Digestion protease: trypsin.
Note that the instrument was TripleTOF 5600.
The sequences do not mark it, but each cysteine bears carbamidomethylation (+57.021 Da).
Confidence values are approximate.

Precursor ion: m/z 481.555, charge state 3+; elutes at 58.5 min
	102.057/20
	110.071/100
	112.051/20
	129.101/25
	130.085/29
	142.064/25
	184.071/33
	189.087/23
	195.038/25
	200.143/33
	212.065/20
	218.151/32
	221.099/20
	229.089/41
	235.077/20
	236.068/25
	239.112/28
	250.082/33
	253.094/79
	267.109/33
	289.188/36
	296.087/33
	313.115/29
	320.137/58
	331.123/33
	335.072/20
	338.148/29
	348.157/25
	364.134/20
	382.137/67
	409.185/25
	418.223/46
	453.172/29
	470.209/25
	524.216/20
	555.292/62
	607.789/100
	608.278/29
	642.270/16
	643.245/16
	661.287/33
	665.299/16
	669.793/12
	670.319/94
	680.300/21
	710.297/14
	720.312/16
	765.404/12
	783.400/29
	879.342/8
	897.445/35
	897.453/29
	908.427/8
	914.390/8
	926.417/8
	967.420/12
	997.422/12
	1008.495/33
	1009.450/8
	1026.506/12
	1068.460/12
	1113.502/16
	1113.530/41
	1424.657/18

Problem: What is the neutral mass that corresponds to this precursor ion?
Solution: With 1.00728 as the proton mass, (m/z − 1.00728) × 3 = 1441.643 Da.

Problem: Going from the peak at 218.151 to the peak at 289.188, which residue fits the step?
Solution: The match is alanine (A): gap 71.037, residue mass 71.037.

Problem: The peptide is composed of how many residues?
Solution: Residue count: 13.

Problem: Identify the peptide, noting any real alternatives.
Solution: NNTSENIDHEAAK (confidence 99%)

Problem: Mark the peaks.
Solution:
- 102.06: immonium E
- 110.07: immonium H
- 130.09: y1-NH3+
- 212.07: b2-NH3+
- 218.15: y2+
- 229.09: b2+
- 289.19: y3+
- 313.12: b3-NH3+
- 320.14: int(HEA-H2O)
- 331.12: int(SEN)
- 338.15: int(HEA)
- 382.14: int(DHE)
- 409.19: int(HEAA)
- 453.17: int(DHEA)
- 555.29: y5+
- 607.79: y11++
- 670.32: y6+
- 783.40: y7+
- 897.45: y8+
- 1009.45: y9-NH3+
- 1113.53: y10+

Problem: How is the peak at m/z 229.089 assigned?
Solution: The ion observed at m/z 229.089 is b2+. It represents the first 2 residues (NN), charge 1+.